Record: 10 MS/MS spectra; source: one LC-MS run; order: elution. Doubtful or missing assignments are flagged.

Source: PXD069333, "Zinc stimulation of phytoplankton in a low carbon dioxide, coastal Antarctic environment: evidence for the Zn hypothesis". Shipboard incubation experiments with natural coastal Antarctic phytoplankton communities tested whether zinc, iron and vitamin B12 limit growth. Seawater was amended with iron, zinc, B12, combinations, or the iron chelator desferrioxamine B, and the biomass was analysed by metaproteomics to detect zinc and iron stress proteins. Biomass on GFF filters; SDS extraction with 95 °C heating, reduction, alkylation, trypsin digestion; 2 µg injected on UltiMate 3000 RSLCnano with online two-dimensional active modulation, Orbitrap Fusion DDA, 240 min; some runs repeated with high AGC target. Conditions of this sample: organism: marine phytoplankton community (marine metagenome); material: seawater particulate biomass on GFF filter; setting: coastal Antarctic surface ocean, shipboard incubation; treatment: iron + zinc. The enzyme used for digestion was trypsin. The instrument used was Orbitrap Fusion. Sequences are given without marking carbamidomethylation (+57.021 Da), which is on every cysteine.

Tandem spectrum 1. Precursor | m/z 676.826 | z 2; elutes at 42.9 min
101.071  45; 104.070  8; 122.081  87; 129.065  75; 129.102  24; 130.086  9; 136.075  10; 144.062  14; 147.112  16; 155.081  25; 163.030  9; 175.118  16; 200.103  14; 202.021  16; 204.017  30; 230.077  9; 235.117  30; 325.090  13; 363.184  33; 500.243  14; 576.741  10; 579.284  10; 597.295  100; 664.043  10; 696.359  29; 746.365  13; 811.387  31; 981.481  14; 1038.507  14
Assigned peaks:
101.071: a2
129.065: b2
129.102: y1-H2O
130.086: y1-NH3
147.112: y1
200.103: b3
230.077: int. DGG
235.117: int. PH
363.184: y3
500.243: y4
579.284: y5-H2O
597.295: y5
696.359: y6
811.387: y7
981.481: y9
1038.507: y10
Likeliest peptide: GAADGGLDVPHSEK (prob. 75%)

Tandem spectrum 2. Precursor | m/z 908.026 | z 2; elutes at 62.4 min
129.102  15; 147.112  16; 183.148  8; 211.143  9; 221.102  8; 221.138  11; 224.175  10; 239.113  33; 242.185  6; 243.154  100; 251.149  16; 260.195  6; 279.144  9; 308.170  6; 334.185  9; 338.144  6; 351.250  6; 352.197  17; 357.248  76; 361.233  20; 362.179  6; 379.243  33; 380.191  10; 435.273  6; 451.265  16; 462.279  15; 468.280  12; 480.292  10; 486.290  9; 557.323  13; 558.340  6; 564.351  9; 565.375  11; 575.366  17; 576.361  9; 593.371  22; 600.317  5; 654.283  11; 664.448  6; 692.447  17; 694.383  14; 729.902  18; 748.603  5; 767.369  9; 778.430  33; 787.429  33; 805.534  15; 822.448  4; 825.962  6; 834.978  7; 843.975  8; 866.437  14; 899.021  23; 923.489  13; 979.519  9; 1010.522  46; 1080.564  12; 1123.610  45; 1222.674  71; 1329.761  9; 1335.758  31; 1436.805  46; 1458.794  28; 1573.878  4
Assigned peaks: none made
Likeliest peptide: unidentified

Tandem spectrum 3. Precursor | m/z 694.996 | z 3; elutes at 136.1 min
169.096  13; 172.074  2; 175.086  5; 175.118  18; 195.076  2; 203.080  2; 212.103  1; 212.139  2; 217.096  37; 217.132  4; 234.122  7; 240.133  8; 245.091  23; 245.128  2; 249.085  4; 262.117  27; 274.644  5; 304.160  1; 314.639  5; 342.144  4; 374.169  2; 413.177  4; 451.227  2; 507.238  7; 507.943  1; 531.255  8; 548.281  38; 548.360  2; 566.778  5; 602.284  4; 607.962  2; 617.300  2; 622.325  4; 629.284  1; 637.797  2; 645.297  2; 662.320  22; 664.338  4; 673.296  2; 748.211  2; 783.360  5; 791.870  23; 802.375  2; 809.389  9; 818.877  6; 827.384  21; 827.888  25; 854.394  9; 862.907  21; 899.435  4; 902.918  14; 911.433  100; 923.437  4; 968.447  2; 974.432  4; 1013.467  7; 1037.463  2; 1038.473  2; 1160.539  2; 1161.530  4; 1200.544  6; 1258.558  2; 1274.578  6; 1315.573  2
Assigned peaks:
169.096: int. PA
175.118: y1
212.103: int. NP
217.132: int. PF-CO
234.122: a2
240.133: int. PAA
245.091: b2-NH3
245.128: int. PF
262.117: b2
274.644: y4++
304.160: y2
342.144: b3-NH3
374.169: int. PFE
413.177: b4-NH3
451.227: y3
531.255: y4-NH3
548.281: y4
607.962: y15+++
622.325: int. PAAPR(me)D
629.284: b11-NH3++
637.797: b11++
645.297: y5-NH3
662.320: y5
783.360: y12-NH3++
791.870: y12++
809.389: y6
818.877: y13-NH3++
827.384: y13++
827.888: y13++ isotope
854.394: y14-NH3++
862.907: y14++
902.918: y15-NH3++
911.433: y15++
923.437: y7
968.447: y16++
1037.463: y8
1038.473: y8 isotope
1160.539: b10
1200.544: y9
1274.578: b11
1315.573: y10
Likeliest peptide: FNPAAPR(me)DYNNFNPFER (prob. 60%) or FNPAAPRD(me)YNNFNPFER (prob. 25%)
The site of the modification is ambiguous.

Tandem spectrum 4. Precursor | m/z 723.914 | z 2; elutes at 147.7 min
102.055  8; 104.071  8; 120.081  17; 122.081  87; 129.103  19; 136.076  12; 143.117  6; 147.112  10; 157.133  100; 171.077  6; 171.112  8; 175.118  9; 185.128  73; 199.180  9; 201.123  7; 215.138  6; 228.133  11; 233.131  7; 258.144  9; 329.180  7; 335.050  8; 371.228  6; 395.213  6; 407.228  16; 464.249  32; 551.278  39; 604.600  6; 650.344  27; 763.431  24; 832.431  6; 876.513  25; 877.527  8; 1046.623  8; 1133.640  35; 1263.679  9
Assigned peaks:
102.055: immonium E
129.103: y1-H2O
136.076: immonium Y
143.117: int. GL-CO
147.112: y1
157.133: a2
171.112: int. GL
185.128: b2
258.144: int. SGL
371.228: int. SGLL
407.228: y3
464.249: y4
551.278: y5
650.344: y6
763.431: y7
876.513: y8
1046.623: y10
1133.640: y11
Likeliest peptide: ALESGLLLVSGPYK (prob. 75%)

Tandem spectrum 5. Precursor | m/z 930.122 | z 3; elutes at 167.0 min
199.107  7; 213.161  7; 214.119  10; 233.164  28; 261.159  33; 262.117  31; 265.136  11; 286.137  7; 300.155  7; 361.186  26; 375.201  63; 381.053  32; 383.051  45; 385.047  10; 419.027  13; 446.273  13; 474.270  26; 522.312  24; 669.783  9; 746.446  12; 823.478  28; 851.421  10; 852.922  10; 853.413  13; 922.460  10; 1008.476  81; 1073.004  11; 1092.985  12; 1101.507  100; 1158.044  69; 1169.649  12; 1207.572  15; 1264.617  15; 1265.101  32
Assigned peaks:
213.161: int. VL
214.119: int. NV
233.164: a2
261.159: b2
262.117: int. FN
300.155: int. LGE
361.186: int. FNV
375.201: b3
446.273: a4
474.270: b4
522.312: y4
823.478: y7
1008.476: y18++
1073.004: y19++
1092.985: y20-NH3++
1101.507: y20++
1158.044: y21++
1207.572: y22++
1264.617: y23++
Likeliest peptide: IFNVLGEPVDELGPCTSDSTLPIHR and a sodium ion in place of a proton (+21.982 Da), position not fixed by the fragments (prob. 40%)

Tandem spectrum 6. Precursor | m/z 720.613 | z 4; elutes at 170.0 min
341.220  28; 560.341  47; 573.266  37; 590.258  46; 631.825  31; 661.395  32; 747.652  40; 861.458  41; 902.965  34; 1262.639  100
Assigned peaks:
560.341: y5
590.258: b6
631.825: y12++
661.395: y6
1262.639: y12
Likeliest peptide: NMISGSAQADVALLM(ox)VPADGNFTTAIQK (prob. 55%) or NM(ox)ISGSAQADVALLMVPADGNFTTAIQK (prob. 5%)
The site of the modification is ambiguous.

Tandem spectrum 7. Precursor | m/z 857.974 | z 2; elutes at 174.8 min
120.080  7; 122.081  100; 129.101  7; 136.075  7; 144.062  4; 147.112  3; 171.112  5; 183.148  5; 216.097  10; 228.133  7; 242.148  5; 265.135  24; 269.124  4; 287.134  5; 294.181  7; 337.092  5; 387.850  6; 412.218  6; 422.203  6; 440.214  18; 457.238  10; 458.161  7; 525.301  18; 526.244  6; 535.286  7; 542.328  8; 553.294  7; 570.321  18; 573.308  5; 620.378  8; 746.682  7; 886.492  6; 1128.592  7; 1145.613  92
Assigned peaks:
120.080: immonium F
129.101: y1-H2O
147.112: y1
171.112: b2
216.097: int. NT
228.133: int. NI
242.148: b3
269.124: int. ANT-H2O
287.134: int. ANT
294.181: y2
440.214: b5-NH3
457.238: b5
526.244: int. PGIEE
542.328: a6
553.294: b6-NH3
570.321: b6
573.308: y10++
620.378: y5
1128.592: y10-NH3
1145.613: y10
Likeliest peptide: LGANTIPGIEEVNIFK (prob. 40%)

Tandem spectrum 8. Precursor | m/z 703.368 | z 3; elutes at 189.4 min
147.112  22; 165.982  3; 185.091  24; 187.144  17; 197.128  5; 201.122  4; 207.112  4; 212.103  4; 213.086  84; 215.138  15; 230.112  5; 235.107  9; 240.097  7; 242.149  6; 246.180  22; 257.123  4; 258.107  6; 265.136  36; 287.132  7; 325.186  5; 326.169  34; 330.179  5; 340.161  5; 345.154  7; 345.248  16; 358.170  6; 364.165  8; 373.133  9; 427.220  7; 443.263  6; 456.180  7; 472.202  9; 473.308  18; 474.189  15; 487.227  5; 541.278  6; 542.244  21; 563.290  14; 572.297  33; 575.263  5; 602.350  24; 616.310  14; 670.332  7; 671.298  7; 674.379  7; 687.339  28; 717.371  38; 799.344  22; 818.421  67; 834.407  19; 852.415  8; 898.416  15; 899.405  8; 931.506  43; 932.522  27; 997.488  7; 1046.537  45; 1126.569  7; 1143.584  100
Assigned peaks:
147.112: y1
185.091: int. PD-CO
187.144: a2
197.128: b2-H2O
207.112: int. FS-CO
212.103: int. TQ-H2O
213.086: int. PD
215.138: b2
230.112: int. TQ
235.107: int. FS
240.097: int. EQ-H2O
246.180: y2
257.123: int. QGA
258.107: int. EQ
287.132: int. TQG
325.186: b3-H2O
326.169: b3-NH3
345.248: y3
358.170: int. TQGA
373.133: int. DEQ
427.220: int. PDLT
472.202: int. DEQV
473.308: y4
542.244: int. PDLTD
563.290: y10-H2O++
572.297: y10++
602.350: y5
687.339: b7-H2O
717.371: y6
818.421: y7
834.407: b8-H2O
852.415: b8
931.506: y8
1046.537: y9
1126.569: y10-NH3
1143.584: y10
Likeliest peptide: LTQGAFSFLPDLTDEQVVK (prob. 75%)

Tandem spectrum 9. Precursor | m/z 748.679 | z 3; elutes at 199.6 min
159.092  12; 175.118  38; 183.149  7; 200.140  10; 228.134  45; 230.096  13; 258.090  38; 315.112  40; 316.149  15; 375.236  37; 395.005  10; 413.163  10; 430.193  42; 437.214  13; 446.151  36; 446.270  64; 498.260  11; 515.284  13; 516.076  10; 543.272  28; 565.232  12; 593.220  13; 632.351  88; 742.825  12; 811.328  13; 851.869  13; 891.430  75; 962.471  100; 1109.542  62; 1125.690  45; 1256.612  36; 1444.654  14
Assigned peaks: none made
Likeliest peptide: not identified

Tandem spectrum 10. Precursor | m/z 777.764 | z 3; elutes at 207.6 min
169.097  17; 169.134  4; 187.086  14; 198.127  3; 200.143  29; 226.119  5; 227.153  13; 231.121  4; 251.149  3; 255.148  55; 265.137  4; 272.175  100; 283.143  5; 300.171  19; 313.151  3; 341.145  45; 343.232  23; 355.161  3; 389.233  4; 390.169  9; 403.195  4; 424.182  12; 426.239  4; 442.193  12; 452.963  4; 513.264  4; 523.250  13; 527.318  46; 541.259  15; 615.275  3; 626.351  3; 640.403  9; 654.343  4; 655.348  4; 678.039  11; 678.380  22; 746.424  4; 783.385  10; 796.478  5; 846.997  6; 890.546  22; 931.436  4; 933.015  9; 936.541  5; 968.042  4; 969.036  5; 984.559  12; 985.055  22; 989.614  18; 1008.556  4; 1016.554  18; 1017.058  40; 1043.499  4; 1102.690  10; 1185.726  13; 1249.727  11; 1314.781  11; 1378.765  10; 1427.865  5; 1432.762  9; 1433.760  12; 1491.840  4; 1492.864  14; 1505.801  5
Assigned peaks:
169.097: b2
198.127: a3
226.119: b3
313.151: a4
341.145: b4
424.182: b5-H2O
442.193: b5
513.264: a6
523.250: b6-H2O
541.259: b6
626.351: a7
654.343: b7
783.385: b8
936.541: y17-H2O++
1043.499: b10
1505.801: b14
Likeliest peptide: PAGDTVLEM(ox)IVLHLPSPAKAQK (prob. 75%)